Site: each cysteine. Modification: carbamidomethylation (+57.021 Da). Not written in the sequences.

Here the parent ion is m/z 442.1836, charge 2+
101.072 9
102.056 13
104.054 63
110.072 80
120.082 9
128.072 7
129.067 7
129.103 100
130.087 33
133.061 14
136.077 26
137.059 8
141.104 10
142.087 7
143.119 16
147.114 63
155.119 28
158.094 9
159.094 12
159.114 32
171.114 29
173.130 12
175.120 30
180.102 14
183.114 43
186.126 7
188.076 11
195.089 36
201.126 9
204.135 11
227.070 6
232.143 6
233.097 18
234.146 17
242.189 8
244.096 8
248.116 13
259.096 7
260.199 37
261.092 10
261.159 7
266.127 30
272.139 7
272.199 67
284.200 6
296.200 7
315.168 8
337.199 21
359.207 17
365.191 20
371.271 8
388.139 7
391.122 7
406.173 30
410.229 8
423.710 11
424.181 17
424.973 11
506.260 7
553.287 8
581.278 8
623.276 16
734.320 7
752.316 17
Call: MEEEMSK
Estimated confidence: 98%
Mods: none | Chemical formula: C34H58N8O15S2 | Precursor error: +7.2 ppm | Share of listed intensity explained: 31% | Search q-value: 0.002 | Order not fixed by the main ion series: none
Annotated peaks:
mz,ion
102.056,imm. E
104.054,imm. M
129.103,y1-H2O
130.087,y1-NH3
147.114,y1
233.097,a2
234.146,y2
261.092,b2
365.191,y3
388.139,internal EEE
623.276,y5
752.316,y6

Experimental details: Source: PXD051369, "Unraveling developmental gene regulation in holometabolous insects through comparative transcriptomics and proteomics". Source species: Bombyx mori. The sample: material: whole animal; time: egg, freshly laid (white); stage: egg. Protease used: trypsin. Fragmentation by HCD; spectra measured on Orbitrap Exploris 480.